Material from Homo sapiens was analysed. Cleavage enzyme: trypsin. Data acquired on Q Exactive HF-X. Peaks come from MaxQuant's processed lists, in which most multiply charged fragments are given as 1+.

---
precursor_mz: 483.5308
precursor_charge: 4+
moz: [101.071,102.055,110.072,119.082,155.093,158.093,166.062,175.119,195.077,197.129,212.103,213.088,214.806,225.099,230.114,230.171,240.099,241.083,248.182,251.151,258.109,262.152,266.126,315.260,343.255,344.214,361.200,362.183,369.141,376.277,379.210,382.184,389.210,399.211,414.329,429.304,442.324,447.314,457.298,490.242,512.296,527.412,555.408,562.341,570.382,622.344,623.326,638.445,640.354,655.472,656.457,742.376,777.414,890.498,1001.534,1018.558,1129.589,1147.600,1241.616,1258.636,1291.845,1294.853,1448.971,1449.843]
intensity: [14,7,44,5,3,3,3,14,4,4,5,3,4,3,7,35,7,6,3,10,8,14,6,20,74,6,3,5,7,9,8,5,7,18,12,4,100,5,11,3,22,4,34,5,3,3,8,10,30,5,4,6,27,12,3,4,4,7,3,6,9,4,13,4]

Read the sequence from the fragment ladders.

At charge 4+, a precursor m/z of 483.5308 gives a neutral mass of 1930.094 Da.

The y-ion series, read from the C-terminus, with a start of 19.018 (water plus a proton):
y1 175.119: +156.101 = R
y2 262.152: +87.033 = S
y3 399.211: +137.059 = H
y4 512.296: +113.085 = L/I
y5 640.354: +128.058 = Q
y6 777.414: +137.060 = H
y7 890.498: +113.084 = L/I
y8 1018.558: +128.060 = Q
y9 1147.600: +129.042 = E
From: last y ion; to: whole peptide (MH+); difference: 783.50 = an open gap

The b ladder begins at 1.007 (a proton) and is read from the N-terminus:
b1 343.255: +342.248 = L/I with the terminal +229.16
b2 442.324: +99.069 = V
b3 555.408: +113.084 = L/I
b4 656.457: +101.049 = T

b 656.457 plus y 1147.600 differs from the neutral mass plus two protons by 128.05 = Q

It matches [TMT6plex]-LVLTQEQLHQLHSR, which is 1930.095 Da by calculation. These steps cannot tell L from I.

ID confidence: 0.99
Interpreted peaks:
- b2, 442.324
- b1, 343.255
- Imm-H, 110.072
- intact tag, 230.171
- b3, 555.408
- y5, 640.354
- y6, 777.414
- y4, 512.296
- a1, 315.260
- y3, 399.211
- Imm-Q, 101.071
- y1, 175.119
- y2, 262.152
- y7, 890.498
- a2, 414.329
- internal LH, 251.151
- b4-H2O, 638.445
- internal QE, 258.109
- internal QLH, 379.210
- y5-NH3, 623.326
- y6++, 389.210
- internal TQ, 230.114
- internal QE-H2O, 240.099
- Imm-E, 102.055
- y9, 1147.600
- y10-NH3, 1258.636
- internal HQ, 266.126
- y3-NH3, 382.184
- internal TQ-H2O, 212.103
- a3, 527.412
- b4, 656.457
- y9-H2O, 1129.589
- y8, 1018.558
- y8-NH3, 1001.534
- y5-H2O, 622.344
- y1-NH3, 158.093
- internal HS, 225.099